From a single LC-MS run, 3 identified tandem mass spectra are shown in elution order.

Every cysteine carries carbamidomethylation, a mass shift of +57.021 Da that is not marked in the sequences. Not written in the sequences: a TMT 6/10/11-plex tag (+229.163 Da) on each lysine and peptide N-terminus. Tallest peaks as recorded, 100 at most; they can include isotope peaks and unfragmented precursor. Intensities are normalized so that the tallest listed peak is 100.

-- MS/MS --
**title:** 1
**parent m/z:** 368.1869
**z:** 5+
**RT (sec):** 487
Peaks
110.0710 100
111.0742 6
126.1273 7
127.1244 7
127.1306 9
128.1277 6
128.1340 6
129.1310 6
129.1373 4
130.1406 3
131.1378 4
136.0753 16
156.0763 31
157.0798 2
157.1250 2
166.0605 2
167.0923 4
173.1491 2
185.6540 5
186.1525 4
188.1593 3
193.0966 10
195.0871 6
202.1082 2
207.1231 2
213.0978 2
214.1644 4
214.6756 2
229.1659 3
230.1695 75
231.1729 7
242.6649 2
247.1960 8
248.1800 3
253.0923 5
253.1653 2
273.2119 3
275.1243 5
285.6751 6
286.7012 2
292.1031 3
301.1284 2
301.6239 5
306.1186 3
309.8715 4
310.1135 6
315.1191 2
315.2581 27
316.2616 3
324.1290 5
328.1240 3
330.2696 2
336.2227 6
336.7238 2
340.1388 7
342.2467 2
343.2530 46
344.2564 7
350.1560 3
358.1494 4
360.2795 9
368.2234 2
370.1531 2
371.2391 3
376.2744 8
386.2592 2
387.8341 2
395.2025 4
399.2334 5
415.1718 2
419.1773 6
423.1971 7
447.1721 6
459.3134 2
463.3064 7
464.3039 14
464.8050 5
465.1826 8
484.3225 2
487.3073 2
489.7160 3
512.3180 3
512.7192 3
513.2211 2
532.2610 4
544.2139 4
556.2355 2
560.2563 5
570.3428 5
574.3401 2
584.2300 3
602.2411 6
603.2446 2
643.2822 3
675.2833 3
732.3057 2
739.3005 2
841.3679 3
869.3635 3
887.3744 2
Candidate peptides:
#1 LIGYHGEVHHDGHH, probability 99%
Interpreted peaks:
- 110.0710: H immonium
- 230.1695: intact tag
- 343.2530: b1
- 156.0763: y1
- 315.2581: a1
- 136.0753: Y immonium
- 127.1306: reporter ion
- 465.1826: y4
- 127.1244: reporter ion
- 126.1273: reporter ion
- 423.1971: internal-HGEV
- 344.2564: b1 13C
- 231.1729: intact tag 13C
- 602.2411: y5
- 447.1721: y4-H2O
- 129.1310: reporter ion
- 128.1277: reporter ion
- 128.1340: reporter ion
- 195.0871: internal-HG
- 111.0742: H immonium 13C
- 310.1135: internal-HDG
- 253.0923: internal-HD
- 324.1290: internal-HGE
- 301.6239: y5++
- 275.1243: y2-H2O
- 129.1373: reporter ion
- 358.1494: internal-GYH
- 167.0923: internal-HG-CO
- 131.1378: reporter ion
- 512.7192: y9++
- 316.2616: a1 13C
- 130.1406: reporter ion
- 306.1186: internal-HGE-H2O
- 350.1560: y3
- 584.2300: y5-H2O
- 157.0798: y1 13C
- 301.1284: internal-YH
- 387.8341: y10+++
- 513.2211: y9++ 13C
- 603.2446: y5 13C
- 370.1531: y6++
- 739.3005: y6
- 415.1718: internal-GYHG

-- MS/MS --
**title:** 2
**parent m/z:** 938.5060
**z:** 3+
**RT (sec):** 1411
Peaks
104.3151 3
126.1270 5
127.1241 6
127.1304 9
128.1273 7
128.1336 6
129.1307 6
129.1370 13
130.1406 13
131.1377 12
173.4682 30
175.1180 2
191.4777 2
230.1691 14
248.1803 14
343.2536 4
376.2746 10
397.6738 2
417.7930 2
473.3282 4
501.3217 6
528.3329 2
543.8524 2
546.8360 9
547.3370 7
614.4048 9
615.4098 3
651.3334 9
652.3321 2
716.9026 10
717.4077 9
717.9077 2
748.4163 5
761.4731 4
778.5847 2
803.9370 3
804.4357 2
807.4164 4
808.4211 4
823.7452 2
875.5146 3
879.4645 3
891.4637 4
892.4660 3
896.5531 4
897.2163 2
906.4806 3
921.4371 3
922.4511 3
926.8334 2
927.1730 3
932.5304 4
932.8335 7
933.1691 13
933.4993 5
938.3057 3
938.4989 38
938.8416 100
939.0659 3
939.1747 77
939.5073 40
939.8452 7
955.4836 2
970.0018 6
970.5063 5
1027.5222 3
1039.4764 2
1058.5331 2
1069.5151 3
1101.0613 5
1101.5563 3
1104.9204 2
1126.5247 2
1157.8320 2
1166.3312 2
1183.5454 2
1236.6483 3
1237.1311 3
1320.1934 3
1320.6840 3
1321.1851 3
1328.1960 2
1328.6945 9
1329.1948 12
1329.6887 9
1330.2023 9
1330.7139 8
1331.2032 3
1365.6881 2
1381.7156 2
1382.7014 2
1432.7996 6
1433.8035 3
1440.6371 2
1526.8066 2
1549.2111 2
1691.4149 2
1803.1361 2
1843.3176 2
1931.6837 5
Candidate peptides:
#1 LSAIFNGTSSSSPAGDEETKK, probability 99%
Interpreted peaks:
- 230.1691: intact tag
- 130.1406: reporter ion
- 129.1370: reporter ion
- 933.1691: precursor-NH3+++ 13C
- 131.1377: reporter ion
- 716.9026: y9++
- 376.2746: y1
- 546.8360: y5++
- 127.1304: reporter ion
- 717.4077: y9++ 13C
- 614.4048: b4
- 547.3370: y5++ 13C
- 128.1273: reporter ion
- 932.8335: precursor-NH3+++
- 1432.7996: y9
- 128.1336: reporter ion
- 129.1307: reporter ion
- 127.1241: reporter ion
- 970.0018: y15++
- 501.3217: b3
- 970.5063: y15++ 13C
- 933.4993: precursor-NH3+++ 13C2
- 126.1270: reporter ion
- 343.2536: b1
- 473.3282: a3
- 932.5304: b7
- 761.4731: b5
- 1433.8035: y9 13C
- 875.5146: b6
- 615.4098: b4 13C
- 803.9370: y11++
- 417.7930: y3++
- 804.4357: y11++ 13C
- 717.9077: y9++ 13C2
- 1381.7156: b12

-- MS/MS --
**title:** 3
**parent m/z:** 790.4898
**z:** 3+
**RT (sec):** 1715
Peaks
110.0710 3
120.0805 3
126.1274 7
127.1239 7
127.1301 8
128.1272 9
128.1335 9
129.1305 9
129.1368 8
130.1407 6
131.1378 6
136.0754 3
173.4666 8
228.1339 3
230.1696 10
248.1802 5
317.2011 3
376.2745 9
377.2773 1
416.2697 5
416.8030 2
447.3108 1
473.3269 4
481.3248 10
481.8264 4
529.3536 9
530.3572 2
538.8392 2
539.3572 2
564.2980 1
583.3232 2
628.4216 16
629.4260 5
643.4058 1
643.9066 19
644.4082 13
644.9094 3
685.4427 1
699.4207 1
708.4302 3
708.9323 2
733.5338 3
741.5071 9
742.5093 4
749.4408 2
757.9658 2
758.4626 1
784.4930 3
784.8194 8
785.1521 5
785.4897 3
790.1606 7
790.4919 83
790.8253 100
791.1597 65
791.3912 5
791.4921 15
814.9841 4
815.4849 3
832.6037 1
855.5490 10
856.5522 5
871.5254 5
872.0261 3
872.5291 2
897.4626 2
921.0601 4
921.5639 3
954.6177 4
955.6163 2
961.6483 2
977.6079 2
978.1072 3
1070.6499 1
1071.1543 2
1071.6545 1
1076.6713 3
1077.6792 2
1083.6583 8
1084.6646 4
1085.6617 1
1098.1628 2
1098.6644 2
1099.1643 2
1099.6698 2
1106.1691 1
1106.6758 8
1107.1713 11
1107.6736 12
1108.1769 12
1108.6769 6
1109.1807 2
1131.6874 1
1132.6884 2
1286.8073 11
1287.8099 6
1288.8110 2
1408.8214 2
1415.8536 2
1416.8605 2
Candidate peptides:
#1 SVLVLNVEPLDEVKK, probability 99%
Interpreted peaks:
- 790.8253: precursor+++ 13C
- 790.4919: precursor+++
- 791.1597: precursor+++ 13C2
- 643.9066: y7++
- 628.4216: b4
- 791.4921: precursor+++ 13C3
- 644.4082: y7++ 13C
- 1286.8073: y7
- 855.5490: b6
- 481.3248: y4++
- 230.1696: intact tag
- 529.3536: b3
- 741.5071: b5
- 128.1272: reporter ion
- 129.1305: reporter ion
- 376.2745: y1
- 128.1335: reporter ion
- 129.1368: reporter ion
- 1083.6583: b8
- 784.8194: precursor-NH3+++
- 127.1301: reporter ion
- 127.1239: reporter ion
- 126.1274: reporter ion
- 131.1378: reporter ion
- 1287.8099: y7 13C
- 130.1407: reporter ion
- 871.5254: y11++
- 416.2697: b2
- 785.1521: precursor-NH3+++ 13C
- 856.5522: b6 13C
- 629.4260: b4 13C
- 1084.6646: b8 13C
- 814.9841: y10++
- 954.6177: b7
- 921.0601: y12++
- 742.5093: b5 13C
- 481.8264: y4++ 13C
- 644.9094: y7++ 13C2
- 921.5639: y12++ 13C
- 872.0261: y11++ 13C
- 785.4897: precursor-NH3+++ 13C2
- 1076.6713: y5
- 708.4302: y8++
- 317.2011: b1
- 733.5338: y2
- 978.1072: y13++ 13C
- 228.1339: internal-LN
- 815.4849: y10++ 13C
- 784.4930: precursor-H2O+++
- 416.8030: y3++
- 872.5291: y11++ 13C2
- 530.3572: b3 13C
- 961.6483: y4
- 538.8392: y5++
- 1288.8110: y7 13C2
- 955.6163: b7 13C
- 1408.8214: b11
- 757.9658: y9++
- 1077.6792: y5 13C
- 708.9323: y8++ 13C
- 1416.8605: y8 13C
- 977.6079: y13++
- 1415.8536: y8
- 758.4626: y9++ 13C
- 377.2773: y1 13C
- 832.6037: y3
- 699.4207: y8-H2O++
- 1085.6617: b8 13C2

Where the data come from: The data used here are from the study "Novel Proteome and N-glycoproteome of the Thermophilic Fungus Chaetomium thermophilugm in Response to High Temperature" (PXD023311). This sample is of Thermochaetoides thermophila origin. Sample details: strain: CGMCC 3.17990; material: mycelium; medium: CCM medium; time: 3 days growth; temperature: 30, 50 and 55 °C mixed in one TMT set; fraction: 7. Digest: trypsin. Run on Q Exactive Plus, fragmented with HCD.